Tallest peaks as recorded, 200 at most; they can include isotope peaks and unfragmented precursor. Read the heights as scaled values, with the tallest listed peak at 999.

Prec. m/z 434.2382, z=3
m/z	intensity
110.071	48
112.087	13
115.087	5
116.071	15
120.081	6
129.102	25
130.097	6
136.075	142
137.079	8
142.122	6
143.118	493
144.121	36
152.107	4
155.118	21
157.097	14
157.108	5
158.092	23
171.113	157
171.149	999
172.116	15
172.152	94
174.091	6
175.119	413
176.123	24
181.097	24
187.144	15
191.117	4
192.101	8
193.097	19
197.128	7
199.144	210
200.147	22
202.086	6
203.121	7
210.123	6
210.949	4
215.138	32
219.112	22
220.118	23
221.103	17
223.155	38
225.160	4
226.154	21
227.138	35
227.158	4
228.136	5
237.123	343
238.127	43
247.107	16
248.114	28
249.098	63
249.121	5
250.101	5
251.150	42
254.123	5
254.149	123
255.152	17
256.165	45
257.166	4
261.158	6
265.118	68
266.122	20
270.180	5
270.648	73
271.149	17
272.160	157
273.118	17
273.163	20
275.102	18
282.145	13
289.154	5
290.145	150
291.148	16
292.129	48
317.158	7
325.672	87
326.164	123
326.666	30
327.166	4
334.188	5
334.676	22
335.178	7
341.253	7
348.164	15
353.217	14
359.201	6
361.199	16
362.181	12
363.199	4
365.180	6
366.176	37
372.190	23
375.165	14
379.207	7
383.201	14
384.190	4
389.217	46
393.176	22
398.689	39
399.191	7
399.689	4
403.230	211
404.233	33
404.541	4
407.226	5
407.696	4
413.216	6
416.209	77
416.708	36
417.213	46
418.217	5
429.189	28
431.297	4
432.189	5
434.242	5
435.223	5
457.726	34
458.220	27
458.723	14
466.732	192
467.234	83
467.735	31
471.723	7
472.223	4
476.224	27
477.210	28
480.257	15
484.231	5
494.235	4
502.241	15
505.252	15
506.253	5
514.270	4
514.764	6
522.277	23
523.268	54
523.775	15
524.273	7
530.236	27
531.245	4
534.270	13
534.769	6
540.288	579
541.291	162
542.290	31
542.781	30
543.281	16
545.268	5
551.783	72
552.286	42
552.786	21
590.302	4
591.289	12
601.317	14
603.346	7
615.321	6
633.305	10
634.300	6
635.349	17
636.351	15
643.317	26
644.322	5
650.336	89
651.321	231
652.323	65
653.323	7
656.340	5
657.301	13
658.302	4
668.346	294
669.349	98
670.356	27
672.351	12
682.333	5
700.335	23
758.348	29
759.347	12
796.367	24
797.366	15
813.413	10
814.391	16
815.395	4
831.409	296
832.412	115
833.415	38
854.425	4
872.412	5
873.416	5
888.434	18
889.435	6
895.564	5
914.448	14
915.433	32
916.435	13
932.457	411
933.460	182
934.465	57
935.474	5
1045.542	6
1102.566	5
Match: VVGITYQHIDR
Certainty: very high, 99%
PTMs: none | Calculated monoisotopic mass: 1299.6935 Da | Explained intensity: 86% | Bonds covered: 10 of 10 | Organism: Homo sapiens
Annotation:
y1+	175.119
y2+	290.145
y3+	403.230
y4+	540.288
y4++	270.648
y5+	668.346
y5++	334.676
y6+	831.409
y6++	416.209
y7+	932.457
y7++	466.732
y8+	1045.542
y9+	1102.566
y9++	551.783
y10++	601.317
b2+	199.144
b3+	256.165
y1-H2O+	157.108
y1-NH3+	158.092
y2-NH3+	273.118
y4-H2O+	522.277
y5-H2O+	650.336
y5-NH3+	651.321
y5-H2O++	325.672
y5-NH3++	326.164
y6-NH3++	407.696
y7-H2O+	914.448
y7-NH3+	915.433
y7-H2O++	457.726
y7-NH3++	458.220
y8-H2O++	514.270
y8-NH3++	514.764
y9-H2O++	542.781
a2+	171.149
int VG-CO	129.102
int GI-CO	143.118
int VG	157.097
int GI	171.113
int IT-CO	187.144
int IT-H2O	197.128
int IT	215.138
int HI-CO	223.155
int TY-CO	237.123
int TY-H2O	247.107
int HI	251.150
int GIT-H2O	254.149
int TY	265.118
int QH	266.122
int VGI	270.180
int GIT	272.160
int YQ	292.129
int HID	366.176
int TYQ-H2O	375.165
int QHI	379.207
int TYQ	393.176
int YQH	429.189
int GITY	435.223
int QHID	494.235
int TYQH	530.236
Imm-H	110.071
Imm-R-NH3	112.087
Imm-Y	136.075
Imm-Y isotope	137.079
int GI-CO isotope	144.121
int GI isotope	172.116
a2+ isotope	172.152
y1+ isotope	176.123
b2+ isotope	200.147
int TY-CO isotope	238.127
int GIT-H2O isotope	255.152
b3+ isotope	257.166
y4++ isotope	271.149
int GIT isotope	273.163
y2+ isotope	291.148
y5-NH3++ isotope	326.666
y5-NH3++ 2nd isotope	327.166
y5++ isotope	335.178
y3+ isotope	404.233
y6++ isotope	416.708
y7-NH3++ isotope	458.723
y7++ isotope	467.234
y7++ 2nd isotope	467.735
y4+ isotope	541.291
y4+ 2nd isotope	542.290
y9-H2O++ isotope	543.281
y9++ isotope	552.286
y9++ 2nd isotope	552.786
y5-NH3+ isotope	652.323
y5-NH3+ 2nd isotope	653.323
y5+ isotope	669.349
y5+ 2nd isotope	670.356
y6+ isotope	832.412
y6+ 2nd isotope	833.415
y7-NH3+ isotope	916.435
y7+ isotope	933.460
y7+ 2nd isotope	934.465
y7+ 3rd isotope	935.474

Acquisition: Origin (species): Homo sapiens. Acquired with HCD fragmentation.